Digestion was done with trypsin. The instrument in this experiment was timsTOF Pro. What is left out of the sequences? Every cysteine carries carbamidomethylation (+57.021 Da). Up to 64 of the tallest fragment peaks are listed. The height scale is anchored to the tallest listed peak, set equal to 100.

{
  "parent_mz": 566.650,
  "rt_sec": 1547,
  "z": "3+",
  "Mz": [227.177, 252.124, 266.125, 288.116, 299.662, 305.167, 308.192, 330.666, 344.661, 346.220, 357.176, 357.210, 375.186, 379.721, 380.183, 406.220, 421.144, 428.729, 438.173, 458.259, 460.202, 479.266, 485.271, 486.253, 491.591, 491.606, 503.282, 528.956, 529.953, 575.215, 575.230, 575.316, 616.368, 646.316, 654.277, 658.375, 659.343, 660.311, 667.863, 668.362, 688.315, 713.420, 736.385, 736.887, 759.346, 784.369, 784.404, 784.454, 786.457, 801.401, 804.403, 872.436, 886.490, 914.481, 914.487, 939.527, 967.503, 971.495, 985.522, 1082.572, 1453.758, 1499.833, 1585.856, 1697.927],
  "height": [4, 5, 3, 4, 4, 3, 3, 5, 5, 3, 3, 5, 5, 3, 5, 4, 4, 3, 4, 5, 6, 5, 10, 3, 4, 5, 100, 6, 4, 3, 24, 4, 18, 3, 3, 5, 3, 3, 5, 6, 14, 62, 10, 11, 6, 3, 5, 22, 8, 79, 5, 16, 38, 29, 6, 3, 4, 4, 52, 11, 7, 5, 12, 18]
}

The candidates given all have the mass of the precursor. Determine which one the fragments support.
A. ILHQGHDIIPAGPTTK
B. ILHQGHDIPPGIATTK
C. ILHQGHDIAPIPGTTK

C

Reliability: secure
Peak annotations: y5 = 503.28; b7 = 801.40; y7 = 713.42; b9 = 985.52; a8 = 886.49; y8 = 784.45; y6 = 616.37; prec = 1697.93; y14^2+ M+1 = 736.89; b10 = 1082.57; y5-H2O = 485.27; y14^2+ = 736.39; y14-H2O = 1453.76; b6-H2O = 668.36; b8 = 914.49; y15^3+ = 528.96; int HQGH = 460.20; y13^2+ = 667.86; y7^2+ = 357.21; y15-NH3^2+ = 784.40; int QGHD = 438.17; b9-H2O = 967.50; b2 = 227.18; y11^2+ = 575.32; int PGTT = 357.18; int HQ = 266.13; y5-NH3 = 486.25; b7-NH3 = 784.37; b3-H2O = 346.22; y13-NH3^2+ = 659.34